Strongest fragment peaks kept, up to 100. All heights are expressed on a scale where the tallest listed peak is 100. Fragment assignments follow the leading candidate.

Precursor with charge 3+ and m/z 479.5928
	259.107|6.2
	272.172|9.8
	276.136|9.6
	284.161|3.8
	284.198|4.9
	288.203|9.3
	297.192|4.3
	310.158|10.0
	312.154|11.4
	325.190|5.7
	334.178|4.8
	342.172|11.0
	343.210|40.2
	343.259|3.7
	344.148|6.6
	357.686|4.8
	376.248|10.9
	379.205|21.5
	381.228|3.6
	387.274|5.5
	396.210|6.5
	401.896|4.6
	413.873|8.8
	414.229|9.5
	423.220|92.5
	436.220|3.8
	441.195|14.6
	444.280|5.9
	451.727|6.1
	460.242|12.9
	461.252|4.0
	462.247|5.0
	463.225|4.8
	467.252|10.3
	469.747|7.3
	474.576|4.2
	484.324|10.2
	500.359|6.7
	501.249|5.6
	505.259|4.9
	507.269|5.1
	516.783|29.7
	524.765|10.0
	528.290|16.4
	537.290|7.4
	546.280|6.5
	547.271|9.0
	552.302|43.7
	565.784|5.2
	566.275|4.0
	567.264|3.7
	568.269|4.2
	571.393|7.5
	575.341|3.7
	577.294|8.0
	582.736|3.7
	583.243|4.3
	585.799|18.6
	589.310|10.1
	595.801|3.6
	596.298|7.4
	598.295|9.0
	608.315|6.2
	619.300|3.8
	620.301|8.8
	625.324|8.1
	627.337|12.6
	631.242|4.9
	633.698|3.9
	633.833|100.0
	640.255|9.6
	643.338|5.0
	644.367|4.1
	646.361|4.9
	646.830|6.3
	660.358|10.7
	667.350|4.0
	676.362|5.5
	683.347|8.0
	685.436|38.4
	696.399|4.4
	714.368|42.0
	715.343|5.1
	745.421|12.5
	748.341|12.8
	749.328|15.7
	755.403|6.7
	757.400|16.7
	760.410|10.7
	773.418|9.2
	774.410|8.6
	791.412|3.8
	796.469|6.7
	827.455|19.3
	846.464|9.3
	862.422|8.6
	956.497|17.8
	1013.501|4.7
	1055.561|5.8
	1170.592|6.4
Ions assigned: 272.172 y2 +PR, 575.341 y4 +FR, 791.412 y6 +SE, 396.210 y6++, 460.242 y7++ +Q, 516.783 y8++ +I, 552.302 y9++ +A, 633.833 y10++ +Y, 334.178 b3 +AVY, 646.361 b6 +AIQ, 862.422 b8 +SE, 451.727 y7-NH3++, 625.324 y10-NH3++
Ranking:
1. AVYAIQSEFRPR: 99%
Modifications: none | Theoretical neutral mass: 1435.7572 Da | Precursor error: -0.4 ppm | Protein's organism: Myxococcus xanthus | Order not shown by the fragments: A1-V2, S7-E8, F9-R10, P11-R12
Probable second peptide in the scan: ATPDVEISFHPAR/3 at m/z 480.58, with 343.210 y3, 627.337 y5, 714.368 y6, 827.455 y7, 956.497 y8, 1055.561 y9, 1170.592 y10

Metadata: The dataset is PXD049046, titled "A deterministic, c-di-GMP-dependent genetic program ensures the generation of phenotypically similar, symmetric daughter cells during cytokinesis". Species sampled: Myxococcus xanthus. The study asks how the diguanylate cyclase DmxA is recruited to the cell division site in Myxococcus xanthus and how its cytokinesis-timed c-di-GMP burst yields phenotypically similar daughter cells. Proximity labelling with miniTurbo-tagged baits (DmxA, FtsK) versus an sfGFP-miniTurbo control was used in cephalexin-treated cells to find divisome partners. The sample: material: cells; treatment: biotin 100 µM and cephalexin 35 µg/ml; time: 4 h; medium: 1% CTT liquid medium; extract: streptavidin enrichment of biotinylated proteins, on-bead tryptic digest. Cleaved with trypsin. These are HCD spectra acquired on Orbitrap Exploris 480.